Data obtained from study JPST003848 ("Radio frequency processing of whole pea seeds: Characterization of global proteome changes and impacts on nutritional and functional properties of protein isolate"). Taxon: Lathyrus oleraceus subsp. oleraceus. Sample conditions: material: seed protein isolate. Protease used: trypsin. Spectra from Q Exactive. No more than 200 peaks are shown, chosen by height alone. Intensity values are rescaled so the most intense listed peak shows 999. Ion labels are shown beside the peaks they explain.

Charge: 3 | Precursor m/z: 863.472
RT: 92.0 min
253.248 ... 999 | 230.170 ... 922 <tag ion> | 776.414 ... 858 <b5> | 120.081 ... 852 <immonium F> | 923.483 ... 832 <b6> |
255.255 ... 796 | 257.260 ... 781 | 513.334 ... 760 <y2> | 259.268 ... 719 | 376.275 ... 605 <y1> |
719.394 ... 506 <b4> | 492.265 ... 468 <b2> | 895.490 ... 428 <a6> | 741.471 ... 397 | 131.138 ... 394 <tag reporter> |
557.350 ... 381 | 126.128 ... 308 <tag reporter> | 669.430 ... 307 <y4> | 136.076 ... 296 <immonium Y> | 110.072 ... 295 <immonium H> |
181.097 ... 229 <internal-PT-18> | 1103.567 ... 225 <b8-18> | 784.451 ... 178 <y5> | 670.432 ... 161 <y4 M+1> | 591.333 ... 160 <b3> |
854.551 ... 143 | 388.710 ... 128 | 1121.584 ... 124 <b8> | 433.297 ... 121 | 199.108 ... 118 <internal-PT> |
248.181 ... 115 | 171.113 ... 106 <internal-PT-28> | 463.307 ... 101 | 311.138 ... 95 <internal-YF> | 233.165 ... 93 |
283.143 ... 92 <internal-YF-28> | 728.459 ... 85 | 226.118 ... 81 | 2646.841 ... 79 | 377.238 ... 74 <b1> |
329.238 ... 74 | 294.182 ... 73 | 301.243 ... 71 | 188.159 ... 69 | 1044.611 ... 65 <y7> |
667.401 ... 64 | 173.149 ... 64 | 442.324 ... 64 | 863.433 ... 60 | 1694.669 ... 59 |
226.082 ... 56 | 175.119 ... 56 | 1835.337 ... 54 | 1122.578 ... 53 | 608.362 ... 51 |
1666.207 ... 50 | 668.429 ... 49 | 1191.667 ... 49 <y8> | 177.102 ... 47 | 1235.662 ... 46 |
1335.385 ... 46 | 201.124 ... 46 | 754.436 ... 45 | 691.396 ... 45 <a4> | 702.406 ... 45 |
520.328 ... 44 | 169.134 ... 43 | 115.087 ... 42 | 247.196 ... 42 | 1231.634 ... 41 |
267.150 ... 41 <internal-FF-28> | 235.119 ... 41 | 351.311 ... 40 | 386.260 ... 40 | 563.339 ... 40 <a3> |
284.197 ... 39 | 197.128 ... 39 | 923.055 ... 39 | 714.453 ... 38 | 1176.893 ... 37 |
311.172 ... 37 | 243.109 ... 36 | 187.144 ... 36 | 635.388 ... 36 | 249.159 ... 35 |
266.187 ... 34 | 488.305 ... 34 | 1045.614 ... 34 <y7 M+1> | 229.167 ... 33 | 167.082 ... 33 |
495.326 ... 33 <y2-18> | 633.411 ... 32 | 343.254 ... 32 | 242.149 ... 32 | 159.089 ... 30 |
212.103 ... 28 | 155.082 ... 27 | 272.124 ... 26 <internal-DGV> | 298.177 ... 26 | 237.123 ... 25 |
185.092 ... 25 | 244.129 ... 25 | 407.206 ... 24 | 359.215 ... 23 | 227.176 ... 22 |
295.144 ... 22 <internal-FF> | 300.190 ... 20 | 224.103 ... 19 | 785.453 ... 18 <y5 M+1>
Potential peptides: {"(+229.16)-FDVQGFPTIYFFIDGVHK(+229.16)": "99%"}
PTMs: a TMT 6/10/11-plex tag on the N-terminus and a TMT 6/10/11-plex tag on K18; Molecular formula: C121[13C]8H184N24[15N]2O30; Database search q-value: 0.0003; Protein match: Protein disulfide-isomerase (KIW84_057702, A0A9D4X3V5); Position in protein: 147-164; Taxon: Pisum sativum